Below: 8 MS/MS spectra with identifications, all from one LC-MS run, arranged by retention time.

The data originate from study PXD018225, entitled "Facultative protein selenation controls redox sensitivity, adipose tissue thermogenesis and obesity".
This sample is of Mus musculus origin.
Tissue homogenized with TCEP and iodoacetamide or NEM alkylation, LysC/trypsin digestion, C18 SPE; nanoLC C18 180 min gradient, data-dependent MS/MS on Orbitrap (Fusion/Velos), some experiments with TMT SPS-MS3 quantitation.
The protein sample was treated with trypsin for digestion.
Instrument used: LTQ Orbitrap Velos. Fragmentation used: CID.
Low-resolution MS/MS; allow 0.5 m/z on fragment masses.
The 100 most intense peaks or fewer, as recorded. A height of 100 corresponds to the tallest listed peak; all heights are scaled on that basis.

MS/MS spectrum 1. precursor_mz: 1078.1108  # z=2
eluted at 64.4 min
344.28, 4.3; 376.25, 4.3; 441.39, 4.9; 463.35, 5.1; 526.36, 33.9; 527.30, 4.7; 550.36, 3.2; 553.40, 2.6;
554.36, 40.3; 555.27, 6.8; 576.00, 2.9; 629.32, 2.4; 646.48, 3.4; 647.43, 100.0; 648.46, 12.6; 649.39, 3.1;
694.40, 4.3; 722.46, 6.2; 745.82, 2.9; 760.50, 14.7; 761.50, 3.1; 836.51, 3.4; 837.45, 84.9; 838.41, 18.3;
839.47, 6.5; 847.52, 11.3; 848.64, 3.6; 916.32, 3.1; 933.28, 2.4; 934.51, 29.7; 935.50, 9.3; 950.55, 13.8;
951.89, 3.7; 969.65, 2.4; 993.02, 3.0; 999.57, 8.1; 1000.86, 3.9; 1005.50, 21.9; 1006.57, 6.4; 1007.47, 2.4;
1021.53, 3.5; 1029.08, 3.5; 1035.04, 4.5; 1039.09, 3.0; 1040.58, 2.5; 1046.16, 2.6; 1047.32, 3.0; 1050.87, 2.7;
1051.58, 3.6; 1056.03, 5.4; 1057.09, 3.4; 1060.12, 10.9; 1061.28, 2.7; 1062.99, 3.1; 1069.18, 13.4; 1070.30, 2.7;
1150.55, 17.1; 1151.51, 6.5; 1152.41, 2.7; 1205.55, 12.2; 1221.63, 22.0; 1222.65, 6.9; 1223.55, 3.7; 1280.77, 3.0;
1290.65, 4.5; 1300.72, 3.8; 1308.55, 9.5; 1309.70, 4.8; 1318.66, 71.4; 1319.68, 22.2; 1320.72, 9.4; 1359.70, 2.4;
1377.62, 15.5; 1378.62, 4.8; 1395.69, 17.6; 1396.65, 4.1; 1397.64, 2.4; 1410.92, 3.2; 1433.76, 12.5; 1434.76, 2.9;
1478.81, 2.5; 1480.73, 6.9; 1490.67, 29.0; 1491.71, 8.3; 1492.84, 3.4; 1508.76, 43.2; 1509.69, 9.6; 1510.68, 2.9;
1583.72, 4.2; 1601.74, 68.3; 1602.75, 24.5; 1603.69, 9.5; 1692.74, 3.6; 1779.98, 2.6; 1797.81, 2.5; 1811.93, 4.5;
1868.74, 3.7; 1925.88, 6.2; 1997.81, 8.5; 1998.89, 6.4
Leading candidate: [TMT6plex]-GGPIPADLEAASSLPSSK[TMT6plex] - 0.99
Mods: a TMT 6/10/11-plex tag on the N-terminus and a TMT 6/10/11-plex tag on K18 | Precursor mass error: +6.1 ppm
Assignments: 376.25 y_1, 463.35 y_2, 550.36 y_3, 647.43 y_4, 760.50 y_5, 847.52 y_6, 934.51 y_7, 1005.50 y_8, 1205.55 y_10, 1318.66 y_11, 1433.76 y_12, 1601.74 y_14, 1811.93 y_16, 344.28 b_2, 554.36 b_4, 722.46 b_6, 837.45 b_7, 950.55 b_8, 1150.55 b_10, 1221.63 b_11, 1308.55 b_12, 1395.69 b_13, 1508.76 b_14, 1692.74 b_16, 1779.98 b_17, 629.32 y_4-H2O, 1300.72 y_11-H2O, 1583.72 y_14-H2O, 1290.65 b_12-H2O, 1377.62 b_13-H2O, 1490.67 b_14-H2O, 526.36 a_4, 694.40 a_6, 1051.58 a_9, 1280.77 a_12, 1069.18 precursor-H2O²⁺, 555.27 b_4 isotope, 648.46 y_4 isotope, 761.50 y_5 isotope, 838.41 b_7 isotope, 848.64 y_6 isotope, 935.50 y_7 isotope, 1006.57 y_8 isotope, 1151.51 b_10 isotope, 1222.65 b_11 isotope, 1309.70 b_12 isotope, 1319.68 y_11 isotope, 1378.62 b_13-H2O isotope, 1396.65 b_13 isotope, 1434.76 y_12 isotope, 1491.71 b_14-H2O isotope, 1509.69 b_14 isotope, 1602.75 y_14 isotope

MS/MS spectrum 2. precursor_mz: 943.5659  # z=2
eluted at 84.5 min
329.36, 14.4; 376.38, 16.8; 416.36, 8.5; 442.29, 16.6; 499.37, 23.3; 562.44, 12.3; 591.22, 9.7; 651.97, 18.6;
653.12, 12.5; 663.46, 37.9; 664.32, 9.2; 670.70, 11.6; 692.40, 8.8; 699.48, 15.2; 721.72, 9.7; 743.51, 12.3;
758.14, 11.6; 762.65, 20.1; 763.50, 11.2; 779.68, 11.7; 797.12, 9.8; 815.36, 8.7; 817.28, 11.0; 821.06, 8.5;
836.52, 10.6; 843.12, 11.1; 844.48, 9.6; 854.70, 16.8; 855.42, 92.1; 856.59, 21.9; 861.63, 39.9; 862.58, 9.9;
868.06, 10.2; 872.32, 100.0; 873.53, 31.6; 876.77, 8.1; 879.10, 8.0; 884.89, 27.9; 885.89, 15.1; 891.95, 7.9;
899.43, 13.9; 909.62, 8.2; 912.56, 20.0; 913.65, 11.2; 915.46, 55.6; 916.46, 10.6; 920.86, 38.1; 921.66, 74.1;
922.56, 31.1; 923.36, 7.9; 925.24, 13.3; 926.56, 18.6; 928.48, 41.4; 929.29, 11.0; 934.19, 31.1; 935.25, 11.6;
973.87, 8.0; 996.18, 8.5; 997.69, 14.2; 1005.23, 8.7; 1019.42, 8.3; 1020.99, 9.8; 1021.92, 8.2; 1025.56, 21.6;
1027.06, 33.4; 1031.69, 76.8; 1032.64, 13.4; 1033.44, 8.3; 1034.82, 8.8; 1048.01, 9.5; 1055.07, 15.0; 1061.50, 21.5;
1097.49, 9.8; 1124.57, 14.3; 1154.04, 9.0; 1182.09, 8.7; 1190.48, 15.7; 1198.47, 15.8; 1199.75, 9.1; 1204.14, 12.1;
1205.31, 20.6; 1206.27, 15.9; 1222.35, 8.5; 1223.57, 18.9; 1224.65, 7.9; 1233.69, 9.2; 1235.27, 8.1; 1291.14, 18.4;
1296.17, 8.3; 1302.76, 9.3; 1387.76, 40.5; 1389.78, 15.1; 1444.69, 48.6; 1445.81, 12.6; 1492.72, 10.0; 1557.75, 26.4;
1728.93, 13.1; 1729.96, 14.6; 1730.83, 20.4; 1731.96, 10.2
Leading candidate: [TMT6plex]-VLGPGSDGIVVTWK[TMT6plex] - 0.99
Mods: a TMT 6/10/11-plex tag on the N-terminus and a TMT 6/10/11-plex tag on K14 | Precursor mass error: +5.0 ppm
Assignments: 376.38 y_1, 562.44 y_2, 663.46 y_3, 861.63 y_5, 1031.69 y_7, 1233.69 y_9, 1387.76 y_11, 1444.69 y_12, 779.68 y_13²⁺, 329.36 b_1, 442.29 b_2, 499.37 b_3, 855.42 b_7, 912.56 b_8, 1025.56 b_9, 934.19 precursor-H2O²⁺, 664.32 y_3 isotope, 856.59 b_7 isotope, 862.58 y_5 isotope, 913.65 b_8 isotope, 1032.64 y_7 isotope, 1445.81 y_12 isotope

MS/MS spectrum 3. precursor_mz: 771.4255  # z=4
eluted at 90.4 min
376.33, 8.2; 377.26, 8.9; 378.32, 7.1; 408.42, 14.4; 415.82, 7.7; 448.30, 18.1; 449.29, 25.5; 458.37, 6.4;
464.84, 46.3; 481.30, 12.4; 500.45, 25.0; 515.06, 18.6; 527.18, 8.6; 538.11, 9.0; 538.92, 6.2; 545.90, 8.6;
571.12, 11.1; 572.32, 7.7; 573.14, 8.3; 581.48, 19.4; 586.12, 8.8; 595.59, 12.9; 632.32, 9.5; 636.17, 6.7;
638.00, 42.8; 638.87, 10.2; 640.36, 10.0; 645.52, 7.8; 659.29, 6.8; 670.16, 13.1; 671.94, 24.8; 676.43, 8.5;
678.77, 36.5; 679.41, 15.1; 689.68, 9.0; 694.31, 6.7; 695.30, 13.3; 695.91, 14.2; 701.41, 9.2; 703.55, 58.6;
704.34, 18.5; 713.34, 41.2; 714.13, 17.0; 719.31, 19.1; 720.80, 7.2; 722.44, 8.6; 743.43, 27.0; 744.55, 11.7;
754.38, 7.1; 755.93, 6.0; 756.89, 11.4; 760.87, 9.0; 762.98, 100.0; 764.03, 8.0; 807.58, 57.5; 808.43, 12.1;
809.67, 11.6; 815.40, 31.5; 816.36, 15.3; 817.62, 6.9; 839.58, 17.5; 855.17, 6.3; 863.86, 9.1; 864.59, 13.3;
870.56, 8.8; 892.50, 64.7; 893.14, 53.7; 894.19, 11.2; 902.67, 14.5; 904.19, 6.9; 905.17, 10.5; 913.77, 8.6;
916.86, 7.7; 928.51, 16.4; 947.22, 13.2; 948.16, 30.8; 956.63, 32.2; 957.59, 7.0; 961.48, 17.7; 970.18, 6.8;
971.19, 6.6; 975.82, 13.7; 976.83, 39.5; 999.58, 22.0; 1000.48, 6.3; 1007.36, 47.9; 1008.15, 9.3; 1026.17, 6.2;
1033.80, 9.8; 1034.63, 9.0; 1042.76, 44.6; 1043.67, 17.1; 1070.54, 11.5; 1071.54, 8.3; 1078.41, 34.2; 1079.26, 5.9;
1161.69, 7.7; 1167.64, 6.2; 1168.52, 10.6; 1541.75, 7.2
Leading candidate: [TMT6plex]-DLNENLAATQGLAHMIAEC[Nethylmaleimide]K[TMT6plex]K[TMT6plex] - 0.99
Mods: a TMT 6/10/11-plex tag on the N-terminus, N-ethylmaleimide on C19, a TMT 6/10/11-plex tag on K20 and a TMT 6/10/11-plex tag on K21 | Precursor mass error: +5.5 ppm
Assignments: 376.33 y_1, 481.30 y_3²⁺, 545.90 y_4²⁺, 1161.69 y_5, 581.48 y_5²⁺, 703.55 y_7²⁺, 807.58 y_9²⁺, 863.86 y_10²⁺, 892.50 y_11²⁺, 595.59 y_11³⁺, 956.63 y_12²⁺, 1007.36 y_13²⁺, 671.94 y_13³⁺, 1042.76 y_14²⁺, 1078.41 y_15²⁺, 719.31 y_15³⁺, 756.89 y_16³⁺, 913.77 y_20³⁺, 458.37 b_2, 701.41 b_4, 815.40 b_5, 928.51 b_6, 464.84 b_6²⁺, 999.58 b_7, 1070.54 b_8, 678.77 b_11²⁺, 839.58 b_14²⁺, 905.17 b_15²⁺, 855.17 y_10-H2O²⁺, 638.00 y_6²⁺ or y_12³⁺, 961.48 y_3 or b_16²⁺, 816.36 b_5 isotope, 1000.48 b_7 isotope, 1071.54 b_8 isotope

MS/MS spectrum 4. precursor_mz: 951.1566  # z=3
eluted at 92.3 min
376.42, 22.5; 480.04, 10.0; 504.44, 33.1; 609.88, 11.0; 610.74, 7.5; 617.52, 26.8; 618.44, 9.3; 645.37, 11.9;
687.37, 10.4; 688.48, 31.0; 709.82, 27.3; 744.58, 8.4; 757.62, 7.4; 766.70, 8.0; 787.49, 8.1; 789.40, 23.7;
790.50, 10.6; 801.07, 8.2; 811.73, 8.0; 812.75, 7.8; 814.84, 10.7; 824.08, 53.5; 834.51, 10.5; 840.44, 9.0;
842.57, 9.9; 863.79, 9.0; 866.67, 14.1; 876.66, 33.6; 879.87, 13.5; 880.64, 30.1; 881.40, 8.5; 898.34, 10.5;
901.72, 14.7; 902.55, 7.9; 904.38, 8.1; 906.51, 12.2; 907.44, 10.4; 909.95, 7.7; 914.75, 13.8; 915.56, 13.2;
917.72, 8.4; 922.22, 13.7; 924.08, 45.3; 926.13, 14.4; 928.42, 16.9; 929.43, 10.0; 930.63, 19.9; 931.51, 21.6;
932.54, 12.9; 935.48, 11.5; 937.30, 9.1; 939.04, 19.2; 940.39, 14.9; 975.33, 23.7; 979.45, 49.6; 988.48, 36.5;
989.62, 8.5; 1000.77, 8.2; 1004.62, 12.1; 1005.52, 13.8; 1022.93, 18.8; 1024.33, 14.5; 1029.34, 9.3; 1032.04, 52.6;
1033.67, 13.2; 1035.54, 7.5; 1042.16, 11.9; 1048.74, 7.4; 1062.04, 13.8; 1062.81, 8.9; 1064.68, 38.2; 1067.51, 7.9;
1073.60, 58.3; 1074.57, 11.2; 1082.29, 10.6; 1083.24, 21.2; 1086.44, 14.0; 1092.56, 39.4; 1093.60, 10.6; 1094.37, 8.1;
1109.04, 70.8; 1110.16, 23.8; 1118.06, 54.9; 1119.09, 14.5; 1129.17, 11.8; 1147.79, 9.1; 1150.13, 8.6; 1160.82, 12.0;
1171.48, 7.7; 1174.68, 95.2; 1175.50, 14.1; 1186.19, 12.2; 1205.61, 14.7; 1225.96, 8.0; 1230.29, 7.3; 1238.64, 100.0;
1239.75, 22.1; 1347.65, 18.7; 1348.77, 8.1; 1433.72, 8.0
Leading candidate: [TMT6plex]-FVFTPHMEAEC[Nethylmaleimide]LSESTALQK[TMT6plex] - 0.99
Mods: a TMT 6/10/11-plex tag on the N-terminus, N-ethylmaleimide on C11 and a TMT 6/10/11-plex tag on K20 | Precursor mass error: +5.0 ppm
Assignments: 376.42 y_1, 504.44 y_2, 617.52 y_3, 688.48 y_4, 789.40 y_5, 876.66 y_6, 1005.52 y_7, 1092.56 y_8, 1205.61 y_9, 1433.72 y_10, 1064.68 y_16²⁺, 480.04 b_6²⁺, 609.88 b_8²⁺, 824.08 b_11²⁺, 880.64 b_12²⁺, 924.08 b_13²⁺, 988.48 b_14²⁺, 1032.04 b_15²⁺, 1118.06 b_17²⁺, 1174.68 b_18²⁺, 1073.60 b_16-H2O²⁺, 618.44 y_3 isotope, 790.50 y_5 isotope, 1093.60 y_8 isotope

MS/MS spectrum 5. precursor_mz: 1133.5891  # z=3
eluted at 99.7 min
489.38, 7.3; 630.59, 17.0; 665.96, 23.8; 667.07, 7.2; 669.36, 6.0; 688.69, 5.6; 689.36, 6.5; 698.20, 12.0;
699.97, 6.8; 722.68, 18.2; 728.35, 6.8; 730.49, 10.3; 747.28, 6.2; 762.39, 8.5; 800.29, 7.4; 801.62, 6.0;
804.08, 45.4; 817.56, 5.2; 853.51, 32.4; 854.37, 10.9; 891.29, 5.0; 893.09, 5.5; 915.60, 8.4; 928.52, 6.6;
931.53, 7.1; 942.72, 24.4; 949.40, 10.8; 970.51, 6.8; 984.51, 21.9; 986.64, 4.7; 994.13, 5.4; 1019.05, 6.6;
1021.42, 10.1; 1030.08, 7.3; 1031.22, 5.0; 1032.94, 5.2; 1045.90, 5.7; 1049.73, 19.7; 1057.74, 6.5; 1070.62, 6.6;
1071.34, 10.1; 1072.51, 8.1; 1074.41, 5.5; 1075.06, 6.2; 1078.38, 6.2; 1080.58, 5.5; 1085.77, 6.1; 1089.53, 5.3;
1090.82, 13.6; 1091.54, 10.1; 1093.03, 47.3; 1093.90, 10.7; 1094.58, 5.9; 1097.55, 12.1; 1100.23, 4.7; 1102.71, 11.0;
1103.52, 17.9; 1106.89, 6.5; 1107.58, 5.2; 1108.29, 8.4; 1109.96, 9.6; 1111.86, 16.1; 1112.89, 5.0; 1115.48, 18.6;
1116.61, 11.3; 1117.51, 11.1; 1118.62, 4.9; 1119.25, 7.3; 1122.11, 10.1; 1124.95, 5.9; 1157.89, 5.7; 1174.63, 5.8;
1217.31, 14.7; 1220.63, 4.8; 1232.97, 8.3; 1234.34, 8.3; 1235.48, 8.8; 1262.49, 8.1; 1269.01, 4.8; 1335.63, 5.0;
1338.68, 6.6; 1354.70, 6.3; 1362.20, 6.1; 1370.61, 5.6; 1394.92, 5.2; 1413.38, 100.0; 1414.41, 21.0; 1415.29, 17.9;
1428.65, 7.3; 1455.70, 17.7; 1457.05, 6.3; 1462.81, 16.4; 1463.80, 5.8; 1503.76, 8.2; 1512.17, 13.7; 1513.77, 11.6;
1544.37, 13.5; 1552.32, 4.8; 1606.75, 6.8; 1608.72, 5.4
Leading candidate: [TMT6plex]-TLENSPISSC[Nethylmaleimide]DTSDAEGPLPVNSAAVLK[TMT6plex] - 0.90
Mods: a TMT 6/10/11-plex tag on the N-terminus, N-ethylmaleimide on C10 and a TMT 6/10/11-plex tag on K28 | Precursor mass error: +3.7 ppm
Assignments: 489.38 y_2, 730.49 y_5, 817.56 y_6, 931.53 y_7, 1394.92 y_12, 698.20 y_12²⁺, 762.39 y_13²⁺, 949.40 y_17²⁺, 1413.38 y_25²⁺, 984.51 b_7, 1370.61 b_24²⁺, 1455.70 b_26²⁺, 1512.17 b_27²⁺, 853.51 b_6-H2O, 854.37 b_6-H2O isotope

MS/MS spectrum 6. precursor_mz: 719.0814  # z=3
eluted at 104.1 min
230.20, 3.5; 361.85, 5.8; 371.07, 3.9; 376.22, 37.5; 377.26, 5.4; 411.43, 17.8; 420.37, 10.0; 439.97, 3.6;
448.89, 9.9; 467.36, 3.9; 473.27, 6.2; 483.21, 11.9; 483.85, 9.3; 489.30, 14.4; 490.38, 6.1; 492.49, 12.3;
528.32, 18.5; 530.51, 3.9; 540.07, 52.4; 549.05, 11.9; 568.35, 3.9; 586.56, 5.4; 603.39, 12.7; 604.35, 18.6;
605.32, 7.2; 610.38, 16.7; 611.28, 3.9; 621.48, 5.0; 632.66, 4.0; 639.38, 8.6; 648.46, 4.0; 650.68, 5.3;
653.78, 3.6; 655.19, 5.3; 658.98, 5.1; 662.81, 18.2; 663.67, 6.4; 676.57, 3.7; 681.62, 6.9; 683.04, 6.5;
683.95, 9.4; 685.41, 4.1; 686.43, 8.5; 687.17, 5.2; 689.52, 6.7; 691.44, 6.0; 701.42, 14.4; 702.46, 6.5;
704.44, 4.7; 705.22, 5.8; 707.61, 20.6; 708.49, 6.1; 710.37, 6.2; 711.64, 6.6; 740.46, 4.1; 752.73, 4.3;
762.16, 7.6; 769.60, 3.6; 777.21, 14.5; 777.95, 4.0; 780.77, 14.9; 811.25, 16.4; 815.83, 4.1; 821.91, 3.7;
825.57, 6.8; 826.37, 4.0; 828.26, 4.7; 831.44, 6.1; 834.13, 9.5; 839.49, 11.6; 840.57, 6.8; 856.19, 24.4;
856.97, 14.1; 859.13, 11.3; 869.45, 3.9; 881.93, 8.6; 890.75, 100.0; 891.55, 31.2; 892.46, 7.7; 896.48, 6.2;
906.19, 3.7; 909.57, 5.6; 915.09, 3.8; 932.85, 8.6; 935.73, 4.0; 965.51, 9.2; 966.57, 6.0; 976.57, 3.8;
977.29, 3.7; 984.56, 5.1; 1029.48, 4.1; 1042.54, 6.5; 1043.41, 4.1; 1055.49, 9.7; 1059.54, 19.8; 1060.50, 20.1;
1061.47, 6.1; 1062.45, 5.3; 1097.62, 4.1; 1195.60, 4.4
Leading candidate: [TMT6plex]-APAVATVGSIC[Nethylmaleimide]DLNLK[TMT6plex] - 0.90
Mods: a TMT 6/10/11-plex tag on the N-terminus, N-ethylmaleimide on C11 and a TMT 6/10/11-plex tag on K16 | Precursor mass error: +4.6 ppm
Assignments: 376.22 y_1, 489.30 y_2, 603.39 y_3, 831.44 y_5, 1059.54 y_6, 658.98 y_9²⁺, 568.35 b_4, 639.38 b_5, 740.46 b_6, 839.49 b_7, 420.37 b_7²⁺, 896.48 b_8, 448.89 b_8²⁺, 492.49 b_9²⁺, 549.05 b_10²⁺, 662.81 b_11²⁺, 777.21 b_13²⁺, 834.13 b_14²⁺, 890.75 b_15²⁺, 1042.54 y_6-NH3, 965.51 b_9-H2O, 483.21 b_9-H2O²⁺, 540.07 b_10-H2O²⁺, 377.26 y_1 isotope, 490.38 y_2 isotope, 840.57 b_7 isotope, 966.57 b_9-H2O isotope, 1043.41 y_6-NH3 isotope

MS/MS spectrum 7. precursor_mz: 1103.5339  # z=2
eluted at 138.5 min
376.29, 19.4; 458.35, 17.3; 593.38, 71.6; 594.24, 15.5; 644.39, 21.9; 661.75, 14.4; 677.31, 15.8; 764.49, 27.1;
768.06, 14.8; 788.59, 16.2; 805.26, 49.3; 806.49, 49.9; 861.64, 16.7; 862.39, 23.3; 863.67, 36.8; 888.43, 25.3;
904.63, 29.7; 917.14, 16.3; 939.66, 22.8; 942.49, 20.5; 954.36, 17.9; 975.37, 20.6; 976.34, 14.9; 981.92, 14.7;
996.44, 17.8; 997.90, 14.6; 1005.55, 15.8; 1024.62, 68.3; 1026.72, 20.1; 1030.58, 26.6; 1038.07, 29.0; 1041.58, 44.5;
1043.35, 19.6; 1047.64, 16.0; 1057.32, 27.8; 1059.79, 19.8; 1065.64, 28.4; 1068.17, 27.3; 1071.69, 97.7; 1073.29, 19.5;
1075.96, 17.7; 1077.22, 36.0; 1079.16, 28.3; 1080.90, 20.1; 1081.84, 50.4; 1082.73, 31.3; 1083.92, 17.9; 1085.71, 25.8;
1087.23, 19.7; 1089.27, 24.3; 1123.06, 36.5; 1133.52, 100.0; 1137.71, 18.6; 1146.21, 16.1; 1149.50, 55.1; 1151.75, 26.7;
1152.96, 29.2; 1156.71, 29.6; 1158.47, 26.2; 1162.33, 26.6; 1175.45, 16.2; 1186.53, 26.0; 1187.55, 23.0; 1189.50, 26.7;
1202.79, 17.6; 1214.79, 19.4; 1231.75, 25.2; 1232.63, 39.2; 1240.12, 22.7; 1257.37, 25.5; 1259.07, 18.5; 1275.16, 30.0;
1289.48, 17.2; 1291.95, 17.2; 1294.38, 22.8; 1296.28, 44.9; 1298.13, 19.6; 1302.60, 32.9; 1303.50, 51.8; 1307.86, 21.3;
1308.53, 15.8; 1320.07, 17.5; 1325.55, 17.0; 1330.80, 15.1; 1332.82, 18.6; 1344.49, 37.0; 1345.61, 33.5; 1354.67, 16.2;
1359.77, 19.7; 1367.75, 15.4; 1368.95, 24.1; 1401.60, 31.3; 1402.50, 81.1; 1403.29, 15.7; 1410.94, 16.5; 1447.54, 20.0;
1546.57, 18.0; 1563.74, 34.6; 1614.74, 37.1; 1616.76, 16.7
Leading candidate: [TMT6plex]-C[Nethylmaleimide]GESMLC[Nethylmaleimide]VVPDISAFR - 0.90
Mods: a TMT 6/10/11-plex tag on the N-terminus, N-ethylmaleimide on C1 and N-ethylmaleimide on C7 | Precursor mass error: +2.8 ppm
Assignments: 593.38 y_5, 805.26 y_7, 904.63 y_8, 1231.75 y_10, 1344.49 y_11, 458.35 b_1, 644.39 b_3, 862.39 b_5, 975.37 b_6, 1302.60 b_8, 1401.60 b_9, 376.29 y_3-NH3, 1175.45 a_7, 594.24 y_5 isotope, 976.34 b_6 isotope, 1345.61 y_11 isotope

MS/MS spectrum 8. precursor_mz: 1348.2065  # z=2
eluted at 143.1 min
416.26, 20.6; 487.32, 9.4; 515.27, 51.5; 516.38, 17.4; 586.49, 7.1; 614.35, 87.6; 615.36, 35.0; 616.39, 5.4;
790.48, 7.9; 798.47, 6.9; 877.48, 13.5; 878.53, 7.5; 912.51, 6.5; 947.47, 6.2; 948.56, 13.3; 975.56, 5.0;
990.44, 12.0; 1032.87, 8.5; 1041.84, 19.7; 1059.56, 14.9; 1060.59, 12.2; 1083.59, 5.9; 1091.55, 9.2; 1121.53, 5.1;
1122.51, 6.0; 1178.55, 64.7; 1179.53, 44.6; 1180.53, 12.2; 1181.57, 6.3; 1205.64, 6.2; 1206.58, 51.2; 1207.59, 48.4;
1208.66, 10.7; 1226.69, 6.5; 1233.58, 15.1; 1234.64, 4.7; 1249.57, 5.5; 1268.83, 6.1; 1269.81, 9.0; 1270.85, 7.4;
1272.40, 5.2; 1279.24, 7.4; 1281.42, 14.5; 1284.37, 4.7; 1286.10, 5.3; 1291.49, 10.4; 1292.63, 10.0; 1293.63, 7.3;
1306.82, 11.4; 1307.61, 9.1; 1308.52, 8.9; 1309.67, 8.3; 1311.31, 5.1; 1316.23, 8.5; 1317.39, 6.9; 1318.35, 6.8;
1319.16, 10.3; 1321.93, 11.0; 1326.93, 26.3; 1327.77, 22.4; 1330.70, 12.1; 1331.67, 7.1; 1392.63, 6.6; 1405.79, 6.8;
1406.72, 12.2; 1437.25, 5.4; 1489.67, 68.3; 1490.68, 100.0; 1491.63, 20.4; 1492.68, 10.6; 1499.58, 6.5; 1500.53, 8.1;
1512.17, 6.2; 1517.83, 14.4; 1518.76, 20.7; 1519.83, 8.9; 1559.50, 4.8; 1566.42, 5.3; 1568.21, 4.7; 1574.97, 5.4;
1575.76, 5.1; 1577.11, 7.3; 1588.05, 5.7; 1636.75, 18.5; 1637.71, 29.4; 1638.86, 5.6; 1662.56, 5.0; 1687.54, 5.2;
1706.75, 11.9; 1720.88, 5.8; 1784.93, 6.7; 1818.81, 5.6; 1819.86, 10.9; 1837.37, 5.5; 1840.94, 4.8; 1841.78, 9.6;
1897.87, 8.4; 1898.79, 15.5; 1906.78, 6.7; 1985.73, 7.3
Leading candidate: [TMT6plex]-DAVVPSGGFFPTIGMLSC[Nethylmaleimide]GEK[TMT6plex] - 0.99
Mods: a TMT 6/10/11-plex tag on the N-terminus, N-ethylmaleimide on C18 and a TMT 6/10/11-plex tag on K21 | Precursor mass error: +6.7 ppm
Assignments: 790.48 y_4, 877.48 y_5, 990.44 y_6, 1121.53 y_7, 1178.55 y_8, 1291.49 y_9, 1392.63 y_10, 1489.67 y_11, 1636.75 y_12, 1840.94 y_14, 1897.87 y_15, 1041.84 y_17²⁺, 416.26 b_2, 515.27 b_3, 614.35 b_4, 798.47 b_6, 912.51 b_8, 1059.56 b_9, 1206.58 b_10, 1517.83 b_13, 1574.97 b_14, 1818.81 b_16, 586.49 a_4, 487.32 a_3 or y_2-H2O, 516.38 b_3 isotope, 615.36 b_4 isotope, 878.53 y_5 isotope, 1060.59 b_9 isotope, 1179.53 y_8 isotope, 1207.59 b_10 isotope, 1292.63 y_9 isotope